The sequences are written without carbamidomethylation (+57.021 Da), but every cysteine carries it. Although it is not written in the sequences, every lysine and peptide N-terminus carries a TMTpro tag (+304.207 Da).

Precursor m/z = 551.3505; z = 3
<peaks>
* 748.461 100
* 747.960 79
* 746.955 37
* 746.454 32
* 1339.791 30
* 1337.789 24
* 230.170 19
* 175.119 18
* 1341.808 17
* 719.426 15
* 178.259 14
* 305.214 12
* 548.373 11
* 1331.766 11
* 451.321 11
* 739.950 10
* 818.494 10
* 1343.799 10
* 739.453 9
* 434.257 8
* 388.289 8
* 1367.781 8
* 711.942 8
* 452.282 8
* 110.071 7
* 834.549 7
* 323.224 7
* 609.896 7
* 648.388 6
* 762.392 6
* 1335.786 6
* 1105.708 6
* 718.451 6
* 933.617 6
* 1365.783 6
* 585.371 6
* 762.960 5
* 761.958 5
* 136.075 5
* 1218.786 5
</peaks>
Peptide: ELTAVVQKR, confident
Modified residues: only the fixed ones
Chemical formula: C61[13C]14H132N16[15N]4O20
Theoretical neutral mass: 1651.0278 Da
Error: +1.1 ppm
Bonds covered: 6 of 8
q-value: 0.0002
Source protein: Small ribosomal subunit protein uS3 (Rps3, P62908)
Residues: 68-76
Measured neutral mass: 1651.030 Da
Residues whose order the peaks leave open: V6-K8
Peak annotations: y1 at 175.119, whole tag at 305.214, b1 at 434.257, y8^2+ at 609.896, b3 at 648.388, y3-NH3 at 718.451, b4 at 719.426, b5 at 818.494, y4 at 834.549, y5 at 933.617, y7 at 1105.708, y8 at 1218.786

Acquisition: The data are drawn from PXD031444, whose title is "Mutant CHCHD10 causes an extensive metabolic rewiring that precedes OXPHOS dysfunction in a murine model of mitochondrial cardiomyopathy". Taxon: Mus musculus. Protease used: trypsin. Acquired on Orbitrap Fusion Lumos with HCD.